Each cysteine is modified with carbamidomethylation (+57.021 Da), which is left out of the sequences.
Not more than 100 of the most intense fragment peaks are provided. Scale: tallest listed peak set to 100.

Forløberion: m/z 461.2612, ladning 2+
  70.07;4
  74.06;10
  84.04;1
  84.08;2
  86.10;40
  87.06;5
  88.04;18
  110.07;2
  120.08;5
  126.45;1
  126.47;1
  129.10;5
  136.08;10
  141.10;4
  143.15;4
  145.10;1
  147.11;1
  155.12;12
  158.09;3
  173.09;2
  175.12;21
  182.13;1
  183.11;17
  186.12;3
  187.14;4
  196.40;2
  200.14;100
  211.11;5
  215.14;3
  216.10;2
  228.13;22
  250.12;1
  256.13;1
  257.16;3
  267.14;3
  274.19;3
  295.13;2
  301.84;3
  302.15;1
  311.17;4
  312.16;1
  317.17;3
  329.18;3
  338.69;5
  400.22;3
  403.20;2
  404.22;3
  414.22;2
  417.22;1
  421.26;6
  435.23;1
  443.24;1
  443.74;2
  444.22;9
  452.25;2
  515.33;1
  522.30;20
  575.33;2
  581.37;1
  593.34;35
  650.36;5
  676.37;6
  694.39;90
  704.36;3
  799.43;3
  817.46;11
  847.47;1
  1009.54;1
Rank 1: NLTATFVR
Confidence: 99%
Monoisotopic mass: 920.5080 Da; Error: -0.1 ppm; Matched intensity: 72%; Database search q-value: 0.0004; Protein match: MON2 protein (SMACR_03354, A0A8S8ZKV0); Observed mass: 920.508 Da
Labelled peaks: 74.06: imm. T; 86.10: imm. L/I; 87.06: a1; 120.08: imm. F; 145.10: internal TA-CO; 158.09: y1-NH3; 173.09: internal TA; 175.12: y1; 187.14: internal LT-CO; 200.14: a2; 211.11: b2-NH3; 215.14: internal LT; 228.13: b2; 257.16: y2-NH3; 274.19: y2; 311.17: b3-H2O; 312.16: b3-NH3; 329.18: b3; 338.69: y6-H2O^2; 400.22: b4; 421.26: y3; 452.25: precursor-H2O^2; 522.30: y4; 575.33: y5-H2O; 593.34: y5; 676.37: y6-H2O; 694.39: y6

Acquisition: Organism: Sordaria macrospora. Conditions of this sample: strain: R19027 (wild type); genotype: wild type; genome: PRJNA391581; material: mycelium; time: 7 days; medium: BMM liquid medium; method: trypsin digestion, pH 8. Protein cleavage by trypsin.